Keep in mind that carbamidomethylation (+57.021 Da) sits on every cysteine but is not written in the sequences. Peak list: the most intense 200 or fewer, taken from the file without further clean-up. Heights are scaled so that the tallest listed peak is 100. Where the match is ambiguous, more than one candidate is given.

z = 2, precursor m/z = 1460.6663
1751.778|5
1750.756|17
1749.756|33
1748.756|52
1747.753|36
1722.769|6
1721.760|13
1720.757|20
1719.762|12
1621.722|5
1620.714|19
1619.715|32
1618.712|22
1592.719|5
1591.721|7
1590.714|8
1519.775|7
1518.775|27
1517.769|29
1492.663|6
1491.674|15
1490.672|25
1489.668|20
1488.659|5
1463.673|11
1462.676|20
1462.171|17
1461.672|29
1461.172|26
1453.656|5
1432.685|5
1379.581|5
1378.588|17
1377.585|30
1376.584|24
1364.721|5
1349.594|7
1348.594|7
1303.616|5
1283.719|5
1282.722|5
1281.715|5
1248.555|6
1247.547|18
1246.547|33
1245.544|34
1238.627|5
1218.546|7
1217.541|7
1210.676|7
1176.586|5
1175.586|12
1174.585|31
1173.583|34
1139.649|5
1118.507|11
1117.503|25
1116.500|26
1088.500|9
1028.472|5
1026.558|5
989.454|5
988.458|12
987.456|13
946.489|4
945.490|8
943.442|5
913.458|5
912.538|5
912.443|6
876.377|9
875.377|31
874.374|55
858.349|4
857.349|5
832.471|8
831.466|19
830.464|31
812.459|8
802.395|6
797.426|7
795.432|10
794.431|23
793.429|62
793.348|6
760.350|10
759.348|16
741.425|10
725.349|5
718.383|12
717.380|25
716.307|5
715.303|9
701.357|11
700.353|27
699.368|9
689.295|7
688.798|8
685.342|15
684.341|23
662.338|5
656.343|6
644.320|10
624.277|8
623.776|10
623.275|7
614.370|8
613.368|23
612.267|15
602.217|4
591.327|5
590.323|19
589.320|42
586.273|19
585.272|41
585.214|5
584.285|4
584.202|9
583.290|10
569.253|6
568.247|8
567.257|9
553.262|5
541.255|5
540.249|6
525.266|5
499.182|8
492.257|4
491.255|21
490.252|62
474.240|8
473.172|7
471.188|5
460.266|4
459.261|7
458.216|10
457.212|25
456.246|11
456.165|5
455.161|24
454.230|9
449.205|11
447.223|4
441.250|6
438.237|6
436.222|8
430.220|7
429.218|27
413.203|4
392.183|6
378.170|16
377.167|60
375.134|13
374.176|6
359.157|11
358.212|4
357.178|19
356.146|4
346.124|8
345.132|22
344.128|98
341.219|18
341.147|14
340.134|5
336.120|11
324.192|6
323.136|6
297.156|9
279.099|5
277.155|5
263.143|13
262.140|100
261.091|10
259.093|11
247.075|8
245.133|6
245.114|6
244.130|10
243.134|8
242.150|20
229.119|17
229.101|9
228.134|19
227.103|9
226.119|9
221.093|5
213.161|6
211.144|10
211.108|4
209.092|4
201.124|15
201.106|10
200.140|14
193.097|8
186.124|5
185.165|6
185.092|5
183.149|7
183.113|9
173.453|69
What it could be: {"MENLRDDIEEMIEEPMDIQVIDDK": "confident, 99%"}
Modified residues: none
Formula: C121H198N30O47S3
Theoretical neutral mass: 2919.3188 Da
Error: -0.2 ppm
Intensity explained: 64%
Cleavages seen: 19 of 23
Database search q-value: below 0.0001
Taxon: Fusobacterium nucleatum
Neutral mass: 2919.318 Da
Residues whose order the peaks leave open: M1-E2, L4-R5, P15-M16, D23-K24
Explained peaks: 262.140 is y2, 344.128 is int(PMD), 490.252 is y4, 377.167 is y3, 874.374 is b7, 1748.756 is b14 13C, 589.320 is y5, 585.272 is int(PMDIQ), 1747.753 is b14, 1245.544 is b10, 1173.583 is y10, 1749.756 is b14 13C2, 1246.547 is b10 13C, 1619.715 is b13 13C, 875.377 is b7 13C, 830.464 is y7, 1174.585 is y10 13C, 1377.585 is b11 13C, 1461.672 is a12, 700.353 is y6-NH3, 1116.500 is b9, 457.212 is int(PMDI), 717.380 is y6, 1490.672 is b12 13C, 1117.503 is b9 13C, 1376.584 is b11, 684.341 is int(PMDIQV), 345.132 is int(PMD) 13C, 1618.712 is b13, 491.255 is y4 13C, 1720.757 is a14 13C, 1462.676 is a12 13C, 1489.668 is b12, 831.466 is y7 13C, 1620.714 is b13 13C2, 357.178 is int(ENL), 590.323 is y5 13C, 586.273 is int(PMDIQ) 13C, 341.219 is int(IQV), 1247.547 is b10 13C2, 1378.588 is b11 13C2, 1750.756 is b14 13C3, 759.348 is b6, 378.170 is y3 13C, 685.342 is int(PMDIQV) 13C, 1491.674 is b12 13C2, 375.134 is b3, 987.456 is b8, 1721.760 is a14 13C2, 263.143 is y2 13C, 718.383 is y6 13C, 1175.586 is y10 13C2, 988.458 is b8 13C, 1719.762 is a14, 701.357 is y6-NH3 13C, 456.246 is int(DIQV), 1118.507 is b9 13C2, 359.157 is y3-H2O, 1463.673 is a12 13C2, 261.091 is b2, 644.320 is b5, 244.130 is y2-H2O, 458.216 is int(PMDI) 13C, 760.350 is b6 13C, 699.368 is y6-H2O, 876.377 is b7 13C2, 1088.500 is a9, 832.471 is y7 13C2, 812.459 is y7-H2O, 945.490 is y8, 1590.714 is a13, 1348.594 is a11, 1217.541 is a10, 1218.546 is a10 13C, 1591.721 is a13 13C, 473.172 is int(EPMD), 1349.594 is a11 13C, 245.114 is y2-NH3, 374.176 is int(EMI), 1722.769 is a14 13C3, 1248.555 is b10 13C3, 1621.722 is b13 13C3, 989.454 is b8 13C2, 1592.719 is a13 13C2, 857.349 is b7-NH3, 1379.581 is b11 13C3, 471.188 is b4-NH3, 591.327 is y5 13C2, 1176.586 is y10 13C3, 356.146 is int(EEP), 946.489 is y8 13C, 858.349 is b7-NH3 13C, 492.257 is y4 13C2

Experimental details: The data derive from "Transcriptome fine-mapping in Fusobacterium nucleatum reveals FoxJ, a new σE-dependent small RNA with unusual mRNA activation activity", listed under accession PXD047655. The sample material stems from Fusobacterium nucleatum subsp. nucleatum ATCC 23726. The sample: strain: ATCC 23726; material: cells; genome: NZ_CP028109.1. The peptides result from digestion with trypsin. Setup: Orbitrap Fusion, HCD.